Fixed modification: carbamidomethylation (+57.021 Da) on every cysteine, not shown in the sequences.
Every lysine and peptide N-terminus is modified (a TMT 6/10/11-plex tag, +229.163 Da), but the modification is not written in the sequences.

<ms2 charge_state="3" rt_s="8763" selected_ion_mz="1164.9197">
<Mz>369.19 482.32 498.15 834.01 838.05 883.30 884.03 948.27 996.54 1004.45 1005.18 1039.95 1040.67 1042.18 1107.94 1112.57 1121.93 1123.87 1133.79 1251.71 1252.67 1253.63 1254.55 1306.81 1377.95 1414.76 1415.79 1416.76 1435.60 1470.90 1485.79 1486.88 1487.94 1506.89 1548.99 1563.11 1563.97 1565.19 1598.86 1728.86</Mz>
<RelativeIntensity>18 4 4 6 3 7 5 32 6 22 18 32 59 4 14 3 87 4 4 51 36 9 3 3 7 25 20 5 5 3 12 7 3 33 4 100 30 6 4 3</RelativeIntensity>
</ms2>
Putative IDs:
  VNHDAIDLAQAECVELAYPASWADAALPPR, high
Mass error: +0.8 ppm; Share of listed intensity explained: 67%; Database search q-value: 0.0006; Organism: Paratrimastix pyriformis; Precursor neutral mass: 3491.737 Da; Order not fixed by the main ion series: V1-Q10, A11-C13, V14-E15, P19-S21, W22-A25, P28-R30
Fragment ions: 369.19 -> y3, 482.32 -> y4, 834.01 -> b13++, 948.27 -> b15++, 996.54 -> y9, 1004.45 -> b16++, 1039.95 -> b17++, 1112.57 -> b18-H2O++, 1121.93 -> b18++, 1251.71 -> y12, 1252.67 -> y12 isotope, 1306.81 -> b10, 1414.76 -> y13, 1415.79 -> y13 isotope, 1470.90 -> b25++, 1485.79 -> y14, 1486.88 -> y14 isotope, 1563.11 -> b27++, 1598.86 -> y15

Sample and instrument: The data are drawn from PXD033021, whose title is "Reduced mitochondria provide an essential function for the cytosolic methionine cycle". The sample was sourced from Paratrimastix pyriformis. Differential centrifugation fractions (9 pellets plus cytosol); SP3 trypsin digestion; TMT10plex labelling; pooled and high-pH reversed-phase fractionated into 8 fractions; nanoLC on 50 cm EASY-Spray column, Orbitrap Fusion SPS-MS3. Sample details: material: cells; tmt channels: differential centrifugation subcellular fractions (LOPIT). Digest: trypsin. Spectra were recorded on Orbitrap Fusion using CID fragmentation. Fragment masses are of low resolution, good to about 0.5 m/z.